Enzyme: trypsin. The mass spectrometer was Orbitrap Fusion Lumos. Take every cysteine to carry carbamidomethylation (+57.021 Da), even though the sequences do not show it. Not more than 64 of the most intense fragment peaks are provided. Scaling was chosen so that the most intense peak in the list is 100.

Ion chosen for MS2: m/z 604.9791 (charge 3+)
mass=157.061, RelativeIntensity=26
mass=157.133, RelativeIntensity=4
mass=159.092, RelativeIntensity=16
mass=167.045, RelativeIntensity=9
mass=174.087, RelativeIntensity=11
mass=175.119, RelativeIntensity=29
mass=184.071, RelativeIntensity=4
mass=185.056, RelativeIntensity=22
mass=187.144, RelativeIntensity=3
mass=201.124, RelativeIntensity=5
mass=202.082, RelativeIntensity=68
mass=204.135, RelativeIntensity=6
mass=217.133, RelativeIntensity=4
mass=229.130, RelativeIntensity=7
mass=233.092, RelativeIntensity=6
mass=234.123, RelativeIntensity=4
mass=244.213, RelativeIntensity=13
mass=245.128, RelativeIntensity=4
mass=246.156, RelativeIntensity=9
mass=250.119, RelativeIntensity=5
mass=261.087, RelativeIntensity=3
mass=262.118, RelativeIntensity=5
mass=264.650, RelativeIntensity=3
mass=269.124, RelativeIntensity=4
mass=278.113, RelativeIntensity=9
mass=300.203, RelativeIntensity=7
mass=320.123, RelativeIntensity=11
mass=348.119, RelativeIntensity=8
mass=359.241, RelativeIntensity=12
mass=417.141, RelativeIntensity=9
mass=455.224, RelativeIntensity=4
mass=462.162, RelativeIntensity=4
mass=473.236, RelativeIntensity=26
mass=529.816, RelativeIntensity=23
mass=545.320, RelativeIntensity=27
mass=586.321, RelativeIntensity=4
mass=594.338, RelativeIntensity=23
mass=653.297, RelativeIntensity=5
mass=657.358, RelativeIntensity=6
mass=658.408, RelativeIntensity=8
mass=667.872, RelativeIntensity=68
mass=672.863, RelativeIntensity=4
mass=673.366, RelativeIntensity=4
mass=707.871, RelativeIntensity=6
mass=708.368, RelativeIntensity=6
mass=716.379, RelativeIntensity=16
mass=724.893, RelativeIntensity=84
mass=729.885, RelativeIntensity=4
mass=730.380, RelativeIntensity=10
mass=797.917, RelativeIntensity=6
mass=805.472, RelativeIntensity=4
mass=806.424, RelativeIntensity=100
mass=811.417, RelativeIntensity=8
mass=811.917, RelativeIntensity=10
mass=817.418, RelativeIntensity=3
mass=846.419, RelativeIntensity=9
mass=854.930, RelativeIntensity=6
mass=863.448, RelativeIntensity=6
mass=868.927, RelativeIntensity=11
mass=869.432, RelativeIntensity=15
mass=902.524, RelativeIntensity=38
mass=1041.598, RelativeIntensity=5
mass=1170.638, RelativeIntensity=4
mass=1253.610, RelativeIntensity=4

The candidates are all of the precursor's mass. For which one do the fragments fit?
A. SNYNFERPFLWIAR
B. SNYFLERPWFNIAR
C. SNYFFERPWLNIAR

A, sequence SNYNFERPFLWIAR.

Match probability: 0.99
Peak annotations: 175.119 (y1); 246.156 (y2); 359.241 (y3); 545.320 (y4); 658.408 (y5); 805.472 (y6); 902.524 (y7); 529.816 (y8^2); 594.338 (y9^2); 667.872 (y10^2); 724.893 (y11^2); 806.424 (y12^2); 863.448 (y13^2); 202.082 (b2); 229.130 (y2-NH3); 264.650 (y4-NH3^2); 1041.598 (y8-NH3); 1170.638 (y9-NH3); 716.379 (y11-NH3^2); 797.917 (y12-NH3^2); 854.930 (y13-NH3^2); 184.071 (b2-H2O); 185.056 (b2-NH3); 348.119 (b3-NH3); 462.162 (b4-NH3); 174.087 (a2); 217.133 (internal-PF-CO); 234.123 (internal-NF-CO); 245.128 (internal-PF); 250.119 (internal-NY-CO); 262.118 (internal-NF); 278.113 (internal-NY); 159.092 (immonium W)